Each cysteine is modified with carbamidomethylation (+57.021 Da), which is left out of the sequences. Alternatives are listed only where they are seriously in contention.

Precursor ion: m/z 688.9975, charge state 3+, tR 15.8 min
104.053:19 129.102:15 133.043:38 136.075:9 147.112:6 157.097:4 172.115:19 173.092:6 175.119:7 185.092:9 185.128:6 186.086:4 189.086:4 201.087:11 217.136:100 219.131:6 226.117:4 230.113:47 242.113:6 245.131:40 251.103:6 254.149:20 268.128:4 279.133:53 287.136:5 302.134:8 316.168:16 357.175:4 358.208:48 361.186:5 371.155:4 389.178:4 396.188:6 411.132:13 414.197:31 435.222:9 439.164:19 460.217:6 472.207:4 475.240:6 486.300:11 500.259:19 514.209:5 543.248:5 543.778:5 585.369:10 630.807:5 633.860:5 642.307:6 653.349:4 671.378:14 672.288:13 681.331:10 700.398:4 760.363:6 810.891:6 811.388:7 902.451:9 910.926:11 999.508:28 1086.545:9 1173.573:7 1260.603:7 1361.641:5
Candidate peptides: {"MLAETSATSSSPSDDVKPGGK": 0.99}
Modifications: none
Chemical formula: C84H141N23O35S
Mass error: +1.2 ppm
Cleavages seen: 15 of 20
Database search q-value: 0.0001
Order not shown by the fragments: M1-L2, S6-A7, S13-D14, P18-G20
Annotation:
217.136: a2
358.208: y4
245.131: b2
999.508: y10
500.259: y10^2+
104.053: imm. M
316.168: b3
129.102: y1-H2O
910.926: y19^2+
486.300: y5
201.087: internal-AE
585.369: y6
681.331: y14^2+
1086.545: y11
902.451: y9
185.092: internal-SP
302.134: internal-AET
1173.573: y12
1260.603: y13
811.388: y17^2+ isotope
642.307: internal-PSDDVK
185.128: internal-LA
810.891: y17^2+
173.092: internal-AT
760.363: y16^2+
147.112: y1
514.209: internal-PSDDV
1361.641: y14
543.778: y11^2+
630.807: y13^2+
157.097: internal-SP-CO
189.086: internal-TS
700.398: y7

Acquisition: The biological material was derived from Arabidopsis thaliana. Proteolysis was carried out with trypsin. Instrument used: LTQ. Fragmentation used: HCD.